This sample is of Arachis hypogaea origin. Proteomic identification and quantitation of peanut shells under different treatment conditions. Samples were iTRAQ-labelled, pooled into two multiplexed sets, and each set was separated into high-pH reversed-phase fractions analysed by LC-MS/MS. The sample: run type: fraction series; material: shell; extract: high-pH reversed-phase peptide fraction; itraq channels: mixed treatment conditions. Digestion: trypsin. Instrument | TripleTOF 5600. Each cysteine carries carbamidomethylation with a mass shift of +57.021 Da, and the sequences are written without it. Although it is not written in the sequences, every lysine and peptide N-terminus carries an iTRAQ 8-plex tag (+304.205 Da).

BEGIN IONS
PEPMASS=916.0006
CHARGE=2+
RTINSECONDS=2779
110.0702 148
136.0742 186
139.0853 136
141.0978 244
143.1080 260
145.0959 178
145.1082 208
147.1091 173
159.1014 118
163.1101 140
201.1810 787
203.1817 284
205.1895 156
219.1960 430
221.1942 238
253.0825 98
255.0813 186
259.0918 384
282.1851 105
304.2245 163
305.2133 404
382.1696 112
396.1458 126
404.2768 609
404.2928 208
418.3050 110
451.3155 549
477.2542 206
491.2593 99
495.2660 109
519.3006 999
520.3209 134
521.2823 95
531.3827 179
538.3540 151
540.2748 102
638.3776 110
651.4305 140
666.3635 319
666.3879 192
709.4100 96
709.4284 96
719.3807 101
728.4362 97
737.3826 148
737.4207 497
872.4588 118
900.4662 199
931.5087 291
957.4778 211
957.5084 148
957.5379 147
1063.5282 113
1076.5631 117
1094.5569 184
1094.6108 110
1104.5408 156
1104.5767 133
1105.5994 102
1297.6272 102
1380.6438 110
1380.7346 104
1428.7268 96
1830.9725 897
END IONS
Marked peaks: 136.0742 -> immonium Y; 305.2133 -> whole tag; 404.2768 -> b1; 451.3155 -> y1; 519.3006 -> b2; 638.3776 -> a3; 666.3879 -> b3; 709.4100 -> y3-H2O; 737.4207 -> b4; 900.4662 -> b5; 931.5087 -> y5; 957.5084 -> b6; 1076.5631 -> y6-H2O; 1094.5569 -> y6; 1104.5767 -> b7; 1380.6438 -> b9; 1830.9725 -> parent
Proposed peptide: VDFAYGFFEK
Probability: 99%
Elemental formula: C75[13C]14H127N17[15N]2O22 | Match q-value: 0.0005